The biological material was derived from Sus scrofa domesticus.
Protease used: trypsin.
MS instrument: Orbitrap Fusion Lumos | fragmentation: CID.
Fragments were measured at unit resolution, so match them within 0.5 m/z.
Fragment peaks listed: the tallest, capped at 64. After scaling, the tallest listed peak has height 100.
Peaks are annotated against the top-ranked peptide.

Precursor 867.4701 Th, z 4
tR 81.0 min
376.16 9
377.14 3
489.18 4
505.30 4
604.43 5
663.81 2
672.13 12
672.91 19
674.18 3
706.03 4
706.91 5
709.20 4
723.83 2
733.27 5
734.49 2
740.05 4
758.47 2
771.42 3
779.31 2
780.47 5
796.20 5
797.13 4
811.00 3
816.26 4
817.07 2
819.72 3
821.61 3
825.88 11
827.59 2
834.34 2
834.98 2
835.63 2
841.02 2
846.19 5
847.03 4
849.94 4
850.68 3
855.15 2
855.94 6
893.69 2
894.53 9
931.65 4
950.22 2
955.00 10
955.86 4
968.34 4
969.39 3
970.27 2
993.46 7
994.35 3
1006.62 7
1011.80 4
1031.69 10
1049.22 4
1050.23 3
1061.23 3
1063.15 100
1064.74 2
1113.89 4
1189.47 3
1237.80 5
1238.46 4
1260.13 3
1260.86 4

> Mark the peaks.
376.16 [y1]; 489.18 [y2]; 604.43 [y3]; 672.13 [y10(2+)]; 955.00 [y15(2+)]; 1237.80 [y21(2+)]; 825.88 [y21(3+)]; 993.46 [b6]; 377.14 [y1 13C]; 994.35 [b6 13C]

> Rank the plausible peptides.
{"[+229.1629]-NFQNIFPPSATLHLSNIPPSISEEDLK[+229.1629]": "confident"}

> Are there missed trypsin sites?
None were missed.

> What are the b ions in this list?
b6.

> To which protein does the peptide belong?
Polypyrimidine tract-binding protein 1 (PTBP1, Q29099), residues 471 to 497.

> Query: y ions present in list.
y1, y2, y3, y10, y15 and y21.